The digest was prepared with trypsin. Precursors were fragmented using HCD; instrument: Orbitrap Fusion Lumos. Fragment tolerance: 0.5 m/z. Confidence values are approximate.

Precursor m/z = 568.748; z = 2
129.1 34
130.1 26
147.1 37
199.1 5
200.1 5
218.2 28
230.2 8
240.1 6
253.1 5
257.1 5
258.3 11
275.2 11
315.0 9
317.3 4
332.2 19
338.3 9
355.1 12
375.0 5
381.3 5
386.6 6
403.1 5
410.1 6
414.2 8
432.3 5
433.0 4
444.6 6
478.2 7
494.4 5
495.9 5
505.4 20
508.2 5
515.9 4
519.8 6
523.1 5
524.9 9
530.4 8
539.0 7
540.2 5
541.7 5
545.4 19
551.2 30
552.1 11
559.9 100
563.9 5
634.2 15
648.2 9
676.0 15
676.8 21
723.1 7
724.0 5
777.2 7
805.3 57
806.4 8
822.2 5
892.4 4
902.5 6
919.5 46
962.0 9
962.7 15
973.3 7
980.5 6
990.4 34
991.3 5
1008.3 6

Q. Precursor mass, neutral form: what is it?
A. It comes to 1135.481 Da, via (m/z − 1.00728) × 2.

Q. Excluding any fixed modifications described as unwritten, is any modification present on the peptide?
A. No, none.

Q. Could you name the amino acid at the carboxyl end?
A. The residue is lysine (K).

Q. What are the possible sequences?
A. QENMETEQK
Match probability: 98%

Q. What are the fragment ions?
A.
129.1 y(1)-H2O
147.1 y(1)
230.2 a(2)
240.1 b(2)-H2O
258.3 b(2) or y(2)-NH3
275.2 y(2)
355.1 b(3)-NH3
505.4 y(4)
559.9 prec-H2O²⁺
634.2 y(5)
973.3 b(8)-NH3
990.4 b(8)

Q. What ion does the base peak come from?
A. Ion prec-H2O²⁺ is the peak at m/z 559.9: the whole peptide after loss of water.

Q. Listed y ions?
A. y1, y2, y4 and y5.

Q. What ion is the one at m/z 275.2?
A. The ion y(2) accounts for m/z 275.2: the last 2 residues (QK), charge 1+.

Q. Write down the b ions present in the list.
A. b8.